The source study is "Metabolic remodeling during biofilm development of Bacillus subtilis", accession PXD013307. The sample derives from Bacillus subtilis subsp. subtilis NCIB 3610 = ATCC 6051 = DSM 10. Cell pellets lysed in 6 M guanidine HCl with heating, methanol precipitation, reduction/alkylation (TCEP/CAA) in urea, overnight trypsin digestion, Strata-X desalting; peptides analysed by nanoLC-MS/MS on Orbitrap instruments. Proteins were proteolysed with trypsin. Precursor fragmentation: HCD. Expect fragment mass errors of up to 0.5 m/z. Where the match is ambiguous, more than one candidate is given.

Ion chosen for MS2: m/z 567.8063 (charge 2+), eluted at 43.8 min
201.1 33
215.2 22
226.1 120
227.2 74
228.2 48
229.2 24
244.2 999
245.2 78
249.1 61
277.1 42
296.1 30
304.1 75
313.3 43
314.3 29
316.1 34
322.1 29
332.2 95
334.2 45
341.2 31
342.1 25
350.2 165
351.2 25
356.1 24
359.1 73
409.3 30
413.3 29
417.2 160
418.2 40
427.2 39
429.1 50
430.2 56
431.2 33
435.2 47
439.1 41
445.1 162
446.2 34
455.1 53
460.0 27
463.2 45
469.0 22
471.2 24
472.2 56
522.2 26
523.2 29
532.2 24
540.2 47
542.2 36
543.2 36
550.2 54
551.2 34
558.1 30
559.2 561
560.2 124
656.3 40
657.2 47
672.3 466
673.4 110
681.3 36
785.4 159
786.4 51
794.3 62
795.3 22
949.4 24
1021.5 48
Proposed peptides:
  EGYLLSLDPK, 0.99
PTMs: none; Formula: C52H83N11O17; Precursor error: +1.1 ppm; Bond coverage: 6 of 9; Source protein: HTH-type transcriptional regulator YfmP (yfmP, O06474); Protein positions: 82-91; Measured neutral mass: 1133.598 Da; Stretches of unproven order: E1-Y3, P9-K10
Fragment ions:
mz,ion
226.1,y(2)-H2O
244.2,y(2)
322.1,a(3)
332.2,b(3)-H2O
341.2,y(3)-H2O
350.2,b(3)
351.2,b(3) 13C
359.1,y(3)
435.2,a(4)
445.1,b(4)-H2O
446.2,b(4)-H2O 13C
463.2,b(4)
472.2,y(4)
542.2,y(5)-NH3
559.2,y(5)
560.2,y(5) 13C
672.3,y(6)
673.4,y(6) 13C
785.4,y(7)
786.4,y(7) 13C